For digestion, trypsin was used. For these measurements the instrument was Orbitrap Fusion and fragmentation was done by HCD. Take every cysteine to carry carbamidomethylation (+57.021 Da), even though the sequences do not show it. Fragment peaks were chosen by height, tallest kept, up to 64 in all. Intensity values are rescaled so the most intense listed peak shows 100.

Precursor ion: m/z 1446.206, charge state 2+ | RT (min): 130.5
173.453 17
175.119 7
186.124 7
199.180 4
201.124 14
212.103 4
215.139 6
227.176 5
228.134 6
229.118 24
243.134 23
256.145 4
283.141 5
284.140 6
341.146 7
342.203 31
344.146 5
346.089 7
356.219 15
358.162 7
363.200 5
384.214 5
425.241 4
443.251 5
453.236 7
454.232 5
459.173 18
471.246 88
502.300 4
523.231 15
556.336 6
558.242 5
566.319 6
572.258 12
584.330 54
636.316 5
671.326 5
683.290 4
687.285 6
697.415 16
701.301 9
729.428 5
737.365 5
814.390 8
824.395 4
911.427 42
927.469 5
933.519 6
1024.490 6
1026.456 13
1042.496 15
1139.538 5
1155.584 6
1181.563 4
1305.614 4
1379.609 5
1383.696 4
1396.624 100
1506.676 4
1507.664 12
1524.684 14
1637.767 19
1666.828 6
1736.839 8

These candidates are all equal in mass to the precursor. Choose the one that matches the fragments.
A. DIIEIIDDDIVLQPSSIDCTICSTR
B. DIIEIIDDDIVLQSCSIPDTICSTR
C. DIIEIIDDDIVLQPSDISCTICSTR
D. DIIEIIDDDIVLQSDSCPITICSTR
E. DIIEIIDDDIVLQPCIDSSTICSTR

DIIEIIDDDIVLQPCIDSSTICSTR, candidate E. Matches among the b and y ions: 17 for A, 17 for B, 17 for C, 17 for D and 21 for E.

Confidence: 0.99
Peak assignments: 175.119 [y1], 199.180 [II-CO internal], 201.124 [a2], 215.139 [TI internal], 227.176 [II internal], 229.118 [b2], 243.134 [IE internal], 342.203 [b3], 344.146 [IDD internal], 346.089 [DDD internal], 356.219 [IIE internal], 363.200 [y3], 443.251 [a4], 453.236 [b4-H2O], 459.173 [IDDD internal], 471.246 [b4], 523.231 [y4], 556.336 [a5], 566.319 [b5-H2O], 584.330 [b5], 636.316 [y5], 697.415 [b6], 737.365 [y6], 824.395 [y7], 911.427 [y8], 927.469 [b8], 1024.490 [b9-H2O], 1026.456 [y9], 1042.496 [b9], 1139.538 [y10], 1155.584 [b10], 1396.624 [y12], 1506.676 [y13-H2O], 1507.664 [y13-NH3], 1524.684 [y13], 1637.767 [y14], 1736.839 [y15]